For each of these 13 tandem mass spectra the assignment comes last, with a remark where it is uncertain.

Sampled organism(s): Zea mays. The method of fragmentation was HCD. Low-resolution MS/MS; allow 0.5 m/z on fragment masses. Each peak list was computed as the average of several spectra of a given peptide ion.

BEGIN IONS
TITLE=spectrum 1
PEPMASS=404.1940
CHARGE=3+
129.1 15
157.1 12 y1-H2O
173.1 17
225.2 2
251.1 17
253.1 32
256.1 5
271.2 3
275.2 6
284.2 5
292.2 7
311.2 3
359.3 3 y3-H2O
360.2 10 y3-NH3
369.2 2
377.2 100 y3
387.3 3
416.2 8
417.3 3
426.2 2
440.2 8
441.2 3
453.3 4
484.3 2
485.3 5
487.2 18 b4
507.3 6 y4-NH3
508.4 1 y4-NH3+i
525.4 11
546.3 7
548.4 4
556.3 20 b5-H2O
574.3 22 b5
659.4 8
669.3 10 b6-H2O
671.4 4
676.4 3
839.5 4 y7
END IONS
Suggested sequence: AYHDSLFMAR
Confidence: 90%
Calculated mass: 1209.5601 Da; Cleavages seen: 4 of 9

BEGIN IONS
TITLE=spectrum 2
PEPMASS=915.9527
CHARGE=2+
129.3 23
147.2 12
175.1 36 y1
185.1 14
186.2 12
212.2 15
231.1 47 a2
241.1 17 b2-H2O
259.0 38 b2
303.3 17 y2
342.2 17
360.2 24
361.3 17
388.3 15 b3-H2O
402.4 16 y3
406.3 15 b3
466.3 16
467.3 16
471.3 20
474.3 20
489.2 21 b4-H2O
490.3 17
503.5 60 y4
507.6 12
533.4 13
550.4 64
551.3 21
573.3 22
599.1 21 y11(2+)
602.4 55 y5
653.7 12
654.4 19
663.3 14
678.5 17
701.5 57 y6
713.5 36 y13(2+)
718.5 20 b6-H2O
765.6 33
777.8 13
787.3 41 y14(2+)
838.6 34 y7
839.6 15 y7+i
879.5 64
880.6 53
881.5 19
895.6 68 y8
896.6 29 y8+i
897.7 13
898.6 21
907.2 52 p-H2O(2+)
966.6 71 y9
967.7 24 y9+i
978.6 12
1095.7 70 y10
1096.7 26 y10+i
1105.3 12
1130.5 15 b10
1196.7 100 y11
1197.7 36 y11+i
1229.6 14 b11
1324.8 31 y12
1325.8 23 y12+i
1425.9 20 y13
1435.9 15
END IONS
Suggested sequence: EEFTQTEAGHVVTVQR
Confidence: 99%
Calculated mass: 1829.8908 Da; Cleavages seen: 14 of 15

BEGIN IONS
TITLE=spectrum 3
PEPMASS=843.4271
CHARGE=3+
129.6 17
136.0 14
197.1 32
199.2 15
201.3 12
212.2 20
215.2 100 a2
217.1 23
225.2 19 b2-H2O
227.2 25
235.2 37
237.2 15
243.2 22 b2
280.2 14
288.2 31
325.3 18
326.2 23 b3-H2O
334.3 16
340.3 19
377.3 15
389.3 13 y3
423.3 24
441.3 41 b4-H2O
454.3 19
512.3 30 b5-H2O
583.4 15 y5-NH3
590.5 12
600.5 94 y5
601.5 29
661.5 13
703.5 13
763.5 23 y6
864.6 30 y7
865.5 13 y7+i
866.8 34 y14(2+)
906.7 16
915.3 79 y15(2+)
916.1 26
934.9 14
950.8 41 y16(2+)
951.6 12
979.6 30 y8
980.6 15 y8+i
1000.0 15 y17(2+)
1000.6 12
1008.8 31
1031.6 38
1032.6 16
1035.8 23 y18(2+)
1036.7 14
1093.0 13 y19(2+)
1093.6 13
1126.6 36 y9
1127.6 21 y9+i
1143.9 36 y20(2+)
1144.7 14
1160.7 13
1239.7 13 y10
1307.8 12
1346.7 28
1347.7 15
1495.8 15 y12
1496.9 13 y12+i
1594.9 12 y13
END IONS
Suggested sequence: ELTDAVAPHVQQLFDTYPNLEK
Confidence: 99%
Calculated mass: 2527.2595 Da; Cleavages seen: 16 of 21

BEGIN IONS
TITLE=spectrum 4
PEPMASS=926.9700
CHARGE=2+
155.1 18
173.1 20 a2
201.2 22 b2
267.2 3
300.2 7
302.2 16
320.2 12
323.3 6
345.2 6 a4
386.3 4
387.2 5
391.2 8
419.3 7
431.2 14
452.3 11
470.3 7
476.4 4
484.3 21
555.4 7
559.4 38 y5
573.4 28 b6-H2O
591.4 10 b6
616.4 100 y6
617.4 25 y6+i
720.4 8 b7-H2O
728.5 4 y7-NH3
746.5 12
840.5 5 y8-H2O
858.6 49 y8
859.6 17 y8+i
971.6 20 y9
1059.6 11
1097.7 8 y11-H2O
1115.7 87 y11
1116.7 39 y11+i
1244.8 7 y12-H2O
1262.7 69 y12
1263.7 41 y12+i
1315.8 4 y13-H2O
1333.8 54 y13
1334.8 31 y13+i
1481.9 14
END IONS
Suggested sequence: EAATFAFGSILEGPSVEK
Confidence: 90%
Calculated mass: 1851.9254 Da; Cleavages seen: 8 of 17

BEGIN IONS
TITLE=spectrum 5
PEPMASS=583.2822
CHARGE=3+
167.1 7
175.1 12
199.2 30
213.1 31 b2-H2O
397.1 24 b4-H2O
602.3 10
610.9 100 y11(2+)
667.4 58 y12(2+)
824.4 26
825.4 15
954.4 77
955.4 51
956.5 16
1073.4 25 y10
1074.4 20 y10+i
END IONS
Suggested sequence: ETALLFDEMHSAAANK
Confidence: 60%

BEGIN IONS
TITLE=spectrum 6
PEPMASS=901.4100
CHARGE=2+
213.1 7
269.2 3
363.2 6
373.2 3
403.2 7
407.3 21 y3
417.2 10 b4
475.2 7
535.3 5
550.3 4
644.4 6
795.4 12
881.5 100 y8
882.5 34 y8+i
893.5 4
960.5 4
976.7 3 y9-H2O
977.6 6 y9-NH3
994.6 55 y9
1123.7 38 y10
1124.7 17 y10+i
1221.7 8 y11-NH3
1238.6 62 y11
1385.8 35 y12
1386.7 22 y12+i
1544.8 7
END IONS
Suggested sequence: EEGTFDELSNSGELFK
Confidence: 90%
Calculated mass: 1800.8054 Da; Cleavages seen: 6 of 15

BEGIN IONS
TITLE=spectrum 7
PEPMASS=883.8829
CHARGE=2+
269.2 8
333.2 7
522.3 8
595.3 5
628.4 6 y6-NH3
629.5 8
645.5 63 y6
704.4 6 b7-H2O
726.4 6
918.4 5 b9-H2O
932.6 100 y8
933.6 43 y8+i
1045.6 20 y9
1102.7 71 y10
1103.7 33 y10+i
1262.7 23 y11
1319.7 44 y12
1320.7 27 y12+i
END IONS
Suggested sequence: DDGC(cam)GC(cam)GLTWSLQAAR
Confidence: 90%
Calculated mass: 1765.7512 Da; Cleavages seen: 6 of 15

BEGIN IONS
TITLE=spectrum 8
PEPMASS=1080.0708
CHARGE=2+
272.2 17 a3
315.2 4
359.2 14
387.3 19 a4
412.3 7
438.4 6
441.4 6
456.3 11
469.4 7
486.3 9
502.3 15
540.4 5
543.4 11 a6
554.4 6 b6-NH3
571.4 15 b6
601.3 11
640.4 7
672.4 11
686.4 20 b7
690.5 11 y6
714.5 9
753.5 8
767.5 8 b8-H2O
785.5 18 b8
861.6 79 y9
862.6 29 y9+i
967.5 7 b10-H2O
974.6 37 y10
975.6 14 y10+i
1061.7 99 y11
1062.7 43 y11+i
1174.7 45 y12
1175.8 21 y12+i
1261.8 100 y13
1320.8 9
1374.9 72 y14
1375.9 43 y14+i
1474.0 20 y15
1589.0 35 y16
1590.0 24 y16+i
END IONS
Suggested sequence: AIDDGVDVLSLSLGGGAFPLSR
Confidence: 90%
Calculated mass: 2158.1270 Da; Cleavages seen: 9 of 21

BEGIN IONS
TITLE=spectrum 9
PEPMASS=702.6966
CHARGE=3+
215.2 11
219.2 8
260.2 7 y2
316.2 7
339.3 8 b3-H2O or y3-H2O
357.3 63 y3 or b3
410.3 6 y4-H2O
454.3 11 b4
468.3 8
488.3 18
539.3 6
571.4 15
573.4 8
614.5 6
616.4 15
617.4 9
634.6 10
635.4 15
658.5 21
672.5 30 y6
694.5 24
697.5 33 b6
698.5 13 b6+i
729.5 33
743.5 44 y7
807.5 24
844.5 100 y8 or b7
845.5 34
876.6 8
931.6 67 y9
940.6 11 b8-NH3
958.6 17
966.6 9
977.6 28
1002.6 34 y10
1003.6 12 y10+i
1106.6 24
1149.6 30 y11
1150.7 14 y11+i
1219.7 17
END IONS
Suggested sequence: DLKPENFLFASTAEDAPLK
Confidence: 99%
Calculated mass: 2105.0681 Da; Cleavages seen: 8 of 18

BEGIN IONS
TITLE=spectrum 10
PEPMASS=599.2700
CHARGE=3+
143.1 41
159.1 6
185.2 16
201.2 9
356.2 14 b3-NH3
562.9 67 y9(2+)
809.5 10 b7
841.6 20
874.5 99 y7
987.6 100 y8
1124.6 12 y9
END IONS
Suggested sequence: DQESDPHLFAC(cam)TFTK
Confidence: 60%

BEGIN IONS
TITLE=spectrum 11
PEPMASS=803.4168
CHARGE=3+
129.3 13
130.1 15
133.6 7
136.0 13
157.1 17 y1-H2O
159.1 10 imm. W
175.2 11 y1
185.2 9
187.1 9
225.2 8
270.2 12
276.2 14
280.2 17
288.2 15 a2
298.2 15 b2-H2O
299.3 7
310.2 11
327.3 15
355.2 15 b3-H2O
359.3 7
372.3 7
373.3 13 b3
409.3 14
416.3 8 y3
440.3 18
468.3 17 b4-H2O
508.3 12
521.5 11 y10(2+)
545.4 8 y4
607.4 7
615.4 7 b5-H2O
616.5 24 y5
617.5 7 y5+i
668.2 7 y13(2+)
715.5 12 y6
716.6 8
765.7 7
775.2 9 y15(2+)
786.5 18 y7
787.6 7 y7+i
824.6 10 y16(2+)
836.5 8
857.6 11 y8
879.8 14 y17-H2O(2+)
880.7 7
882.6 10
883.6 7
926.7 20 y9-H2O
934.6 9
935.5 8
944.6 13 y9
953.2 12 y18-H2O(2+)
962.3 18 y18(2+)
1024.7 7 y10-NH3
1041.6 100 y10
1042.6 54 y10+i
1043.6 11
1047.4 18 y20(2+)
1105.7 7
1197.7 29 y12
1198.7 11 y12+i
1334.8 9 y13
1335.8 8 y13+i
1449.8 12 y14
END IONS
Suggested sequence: EWGLFQVVN(deam)HGVPSAAVAELQR
Confidence: 98%
Calculated mass: 2407.2284 Da; Cleavages seen: 17 of 21

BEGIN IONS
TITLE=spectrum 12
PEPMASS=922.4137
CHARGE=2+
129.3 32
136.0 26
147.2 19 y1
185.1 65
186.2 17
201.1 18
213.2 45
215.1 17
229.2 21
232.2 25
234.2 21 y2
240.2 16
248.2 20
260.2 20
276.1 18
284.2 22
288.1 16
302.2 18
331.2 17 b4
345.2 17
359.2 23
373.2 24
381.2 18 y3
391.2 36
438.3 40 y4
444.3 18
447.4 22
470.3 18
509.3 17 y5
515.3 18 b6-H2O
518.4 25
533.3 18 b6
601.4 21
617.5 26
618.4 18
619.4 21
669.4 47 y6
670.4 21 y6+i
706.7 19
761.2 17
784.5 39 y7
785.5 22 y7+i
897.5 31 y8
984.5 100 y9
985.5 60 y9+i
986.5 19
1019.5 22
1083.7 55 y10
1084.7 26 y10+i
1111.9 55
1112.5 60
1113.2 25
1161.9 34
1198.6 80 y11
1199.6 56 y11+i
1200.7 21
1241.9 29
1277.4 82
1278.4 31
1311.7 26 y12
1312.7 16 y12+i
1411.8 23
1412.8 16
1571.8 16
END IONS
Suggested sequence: AAMGSDIDVSLDC(cam)AGFSK
Confidence: 99%
Calculated mass: 1842.8128 Da; Cleavages seen: 13 of 17

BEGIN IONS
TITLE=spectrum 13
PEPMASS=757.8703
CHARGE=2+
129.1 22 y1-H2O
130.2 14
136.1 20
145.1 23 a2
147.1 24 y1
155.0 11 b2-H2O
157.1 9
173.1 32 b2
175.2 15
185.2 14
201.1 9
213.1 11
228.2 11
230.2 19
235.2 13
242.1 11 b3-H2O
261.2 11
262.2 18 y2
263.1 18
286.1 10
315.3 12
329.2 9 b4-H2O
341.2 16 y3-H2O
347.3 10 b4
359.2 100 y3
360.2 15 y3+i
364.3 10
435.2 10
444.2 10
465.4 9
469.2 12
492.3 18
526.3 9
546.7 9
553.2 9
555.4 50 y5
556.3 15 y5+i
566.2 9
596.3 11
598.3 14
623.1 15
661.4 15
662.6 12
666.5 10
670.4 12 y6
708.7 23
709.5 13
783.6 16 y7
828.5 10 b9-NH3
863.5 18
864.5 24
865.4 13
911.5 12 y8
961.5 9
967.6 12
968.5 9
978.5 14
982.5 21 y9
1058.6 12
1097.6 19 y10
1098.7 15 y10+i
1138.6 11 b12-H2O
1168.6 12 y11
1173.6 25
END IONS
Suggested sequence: ATSSADAQLDPVPDK
Confidence: 99%
Calculated mass: 1513.7260 Da; Cleavages seen: 11 of 14